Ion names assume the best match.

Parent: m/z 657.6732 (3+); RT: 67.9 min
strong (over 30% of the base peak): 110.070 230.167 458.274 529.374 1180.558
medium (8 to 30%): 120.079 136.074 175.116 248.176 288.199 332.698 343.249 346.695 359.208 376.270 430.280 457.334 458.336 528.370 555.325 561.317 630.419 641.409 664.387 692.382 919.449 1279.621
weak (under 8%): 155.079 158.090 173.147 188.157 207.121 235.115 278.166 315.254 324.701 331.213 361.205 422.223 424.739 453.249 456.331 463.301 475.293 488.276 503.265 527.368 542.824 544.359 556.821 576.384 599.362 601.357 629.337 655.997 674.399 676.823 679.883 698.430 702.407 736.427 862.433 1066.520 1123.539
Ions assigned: 175.116 [y1] | 288.199 [y2] | 488.276 [y4] | 601.357 [y5] | 702.407 [y6] | 862.433 [y7] | 919.449 [y8] | 1066.520 [y9] | 1123.539 [y10] | 1180.558 [y11] | 1279.621 [y12] | 359.208 [b1] | 458.274 [b2] | 555.325 [b3] | 692.382 [b4] | 346.695 [b4²⁺] | 424.739 [b6²⁺] | 453.249 [b7²⁺] | 158.090 [y1-NH3] | 676.823 [b11-H2O²⁺] | 331.213 [a1] | 430.280 [a2] | 664.387 [a4] | 207.121 [PH-CO internal] | 235.115 [PH internal] | 110.070 [immonium H] | 120.079 [immonium F] | 230.167 [intact tag]
Peptide call: (+229.16)-EVPHVGGFGC(+57.02)TLAELR
Certainty: firm, 99%
Modifications: a TMT 6/10/11-plex tag on the N-terminus and carbamidomethylation on C10; Error: -13.6 ppm; Intensity explained: 61%; Cleavages seen: 14 of 15; Protein match: Calcium-transporting ATPase (Atp2b3, Q0VF55); Observed mass: 1969.998 Da

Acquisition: Taxon: Mus musculus. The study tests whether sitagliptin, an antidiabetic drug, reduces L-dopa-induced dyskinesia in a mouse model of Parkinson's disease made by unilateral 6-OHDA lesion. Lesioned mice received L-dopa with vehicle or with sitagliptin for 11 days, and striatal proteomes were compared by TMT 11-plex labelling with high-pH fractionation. The sample: run type: fraction series; material: striatum; mixed conditions: vehicle + L-dopa and sitagliptin + L-dopa; fraction: fraction 01. Digestion protease: trypsin. Acquisition details: instrument Orbitrap Exploris 240, fragmentation HCD.